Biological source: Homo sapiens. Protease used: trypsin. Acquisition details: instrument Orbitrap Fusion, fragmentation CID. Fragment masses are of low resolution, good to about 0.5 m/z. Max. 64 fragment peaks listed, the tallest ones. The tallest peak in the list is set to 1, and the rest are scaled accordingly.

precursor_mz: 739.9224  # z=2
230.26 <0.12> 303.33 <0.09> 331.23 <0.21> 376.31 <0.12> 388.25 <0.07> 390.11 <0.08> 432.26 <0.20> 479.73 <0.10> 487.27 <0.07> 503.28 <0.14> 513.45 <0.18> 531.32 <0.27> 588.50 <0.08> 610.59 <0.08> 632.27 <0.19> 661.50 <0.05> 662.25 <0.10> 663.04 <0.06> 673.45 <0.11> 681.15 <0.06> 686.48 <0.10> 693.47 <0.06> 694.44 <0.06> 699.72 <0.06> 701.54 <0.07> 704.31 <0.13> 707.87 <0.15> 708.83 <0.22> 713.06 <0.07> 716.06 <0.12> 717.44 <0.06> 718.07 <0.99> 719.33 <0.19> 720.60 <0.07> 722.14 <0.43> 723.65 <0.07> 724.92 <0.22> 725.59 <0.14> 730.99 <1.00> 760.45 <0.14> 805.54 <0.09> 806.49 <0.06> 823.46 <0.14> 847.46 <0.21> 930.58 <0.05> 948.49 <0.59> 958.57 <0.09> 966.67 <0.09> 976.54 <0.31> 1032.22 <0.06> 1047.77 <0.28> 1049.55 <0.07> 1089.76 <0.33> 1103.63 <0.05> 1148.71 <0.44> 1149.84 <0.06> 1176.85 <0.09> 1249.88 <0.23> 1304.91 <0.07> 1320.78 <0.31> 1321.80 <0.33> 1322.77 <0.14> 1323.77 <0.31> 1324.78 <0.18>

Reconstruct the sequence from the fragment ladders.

The precursor m/z of 739.9224 at charge 2+ translates to a neutral mass of 1477.830 Da.

We read the y series from the C-terminus, starting from water plus a proton (19.018):
y? 390.11: +371.09 = an open gap
y? 503.28: +113.17 = L/I
y? 673.45: +170.17 = a gap that fits A + V, or G + L/I (order open)
y? 760.45: +87.00 = S
y? 847.46: +87.01 = S
y? 948.49: +101.03 = T
y? 1148.71: +200.22 = a gap that fits A + E, or L/I + S, or T + V (order open)
Remainder from the last y ion to MH+: 330.13 = T with the terminal +229.16

For the b series, read from the N-terminus and start from a proton (1.007):
b1 331.23: +330.22 = T with the terminal +229.16
b2 432.26: +101.03 = T
b3 531.32: +99.06 = V
b4 632.27: +100.95 = T
b5 719.33: +87.06 = S
b7 976.54: +257.21 = a gap that fits A + W, or C(+57.02) + P, or E + Q, or R + T (order open)
b8 1089.76: +113.22 = L/I
b10 1304.91: +215.15 = a gap that fits N + T, or Q + S (order open)
Mass difference, last b ion to MH+ minus H2O: 155.92 = R

So far the sequence reads (tmt)-TTVTSS[gap 170.17]L[gap 215.15]R, with masses in place of the unread parts. Leu and Ile weigh the same, so both are written L.

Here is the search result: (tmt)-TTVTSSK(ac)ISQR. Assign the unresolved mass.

- K(ac): calculated 170.106, observed 170.17
- SQ: calculated 215.091, observed 215.15
Its calculated mass is 1477.830 Da, and the precursor gives 1477.830.

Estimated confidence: almost certain, 99%
Annotated peaks: 390.11 (y3); 503.28 (y4); 673.45 (y5); 760.45 (y6); 847.46 (y7); 948.49 (y8); 1148.71 (y10); 331.23 (b1); 432.26 (b2); 531.32 (b3); 632.27 (b4); 719.33 (b5); 976.54 (b7); 1089.76 (b8); 1304.91 (b10); 930.58 (y8-H2O); 513.45 (b3-H2O); 701.54 (b5-H2O); 958.57 (b7-H2O); 303.33 (a1 or y2); 730.99 (prec-H2O 2+); 1149.84 (y10 isotope)